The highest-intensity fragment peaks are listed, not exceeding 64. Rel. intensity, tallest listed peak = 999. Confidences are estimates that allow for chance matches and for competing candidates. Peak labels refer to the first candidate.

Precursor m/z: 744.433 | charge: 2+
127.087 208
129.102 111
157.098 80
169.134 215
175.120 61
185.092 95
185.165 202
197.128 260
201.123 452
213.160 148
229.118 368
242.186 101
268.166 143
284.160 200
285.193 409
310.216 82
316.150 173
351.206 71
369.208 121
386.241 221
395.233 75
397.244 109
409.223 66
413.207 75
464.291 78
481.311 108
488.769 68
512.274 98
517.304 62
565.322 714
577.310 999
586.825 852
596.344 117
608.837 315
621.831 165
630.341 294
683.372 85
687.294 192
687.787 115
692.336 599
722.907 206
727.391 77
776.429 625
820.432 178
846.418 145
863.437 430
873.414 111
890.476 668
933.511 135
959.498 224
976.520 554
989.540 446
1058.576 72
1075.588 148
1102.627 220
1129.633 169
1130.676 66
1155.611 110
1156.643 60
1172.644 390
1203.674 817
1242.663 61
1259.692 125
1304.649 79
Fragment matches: 395.233 [y3] | 776.429 [y7] | 890.476 [y8] | 989.540 [y9] | 1102.627 [y10] | 1203.674 [y11] | 285.193 [b2] | 386.241 [b3] | 129.102 [y1-H2O] | 268.166 [b2-NH3] | 369.208 [b3-NH3] | 481.311 [b4-H2O]
Best match: LK[+43.0058]TLVNPANVTFK 90%
PTMs: carbamylation on K2; Elemental formula: C68H114N18O19; Backbone bonds with an ion: 6 of 12; From protein: Acyl-protein thioesterase 1 (LYPLA1, O75608); Organism: Homo sapiens; Order not fixed by the main ion series: L1-K2, P7-V10, T11-K13

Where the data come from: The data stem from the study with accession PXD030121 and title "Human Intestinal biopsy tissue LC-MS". The sample was obtained from Homo sapiens. The sample: material: colon biopsy tissue; clinical group: severe ulcerative colitis; treatment: none (no infliximab history). Protein digestion was performed with trypsin. The spectra come from Orbitrap Exploris 480, and fragmentation was by HCD.